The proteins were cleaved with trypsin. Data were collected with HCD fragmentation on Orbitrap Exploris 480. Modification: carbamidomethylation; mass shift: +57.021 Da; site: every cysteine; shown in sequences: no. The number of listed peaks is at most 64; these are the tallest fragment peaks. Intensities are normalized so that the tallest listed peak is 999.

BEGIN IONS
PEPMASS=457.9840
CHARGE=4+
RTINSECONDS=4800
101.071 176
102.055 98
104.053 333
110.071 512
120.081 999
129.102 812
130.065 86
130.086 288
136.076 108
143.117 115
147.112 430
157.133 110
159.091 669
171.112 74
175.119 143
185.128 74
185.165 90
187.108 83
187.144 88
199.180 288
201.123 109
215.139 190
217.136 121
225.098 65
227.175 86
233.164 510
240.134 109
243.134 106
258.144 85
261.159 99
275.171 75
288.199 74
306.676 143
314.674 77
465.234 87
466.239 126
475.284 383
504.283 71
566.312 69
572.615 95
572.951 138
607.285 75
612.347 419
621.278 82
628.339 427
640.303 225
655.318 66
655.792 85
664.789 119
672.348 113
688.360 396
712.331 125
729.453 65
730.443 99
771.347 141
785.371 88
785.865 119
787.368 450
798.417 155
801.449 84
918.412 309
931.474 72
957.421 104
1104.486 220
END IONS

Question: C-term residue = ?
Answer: K, that is, lysine.

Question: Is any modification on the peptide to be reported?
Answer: Modifications to report: none.

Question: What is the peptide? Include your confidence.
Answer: LFERPAADMWHSLQK (secure, 99%)

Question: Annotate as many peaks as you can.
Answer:
147.11: y1
275.17: y2
475.28: y4
612.35: y5
306.68: y5^2+
798.42: y6
465.23: y7^2+
572.62: y14^3+
261.16: b2
129.10: y1-18
130.09: y1-17
258.14: y2-17
712.33: b12-18^2+
233.16: a2
201.12: internal SL
225.10: internal HS
240.13: internal PAA
466.24: internal HSLQ
101.07: imm Q
102.06: imm E
104.05: imm M
110.07: imm H
120.08: imm F
159.09: imm W
572.95: y14^3+ M+1

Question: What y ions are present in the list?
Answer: y1, y2, y4, y5, y6, y7 and y14.

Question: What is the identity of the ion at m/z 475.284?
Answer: m/z 475.284 is due to y4, that is, the last 4 residues (SLQK), charge 1+.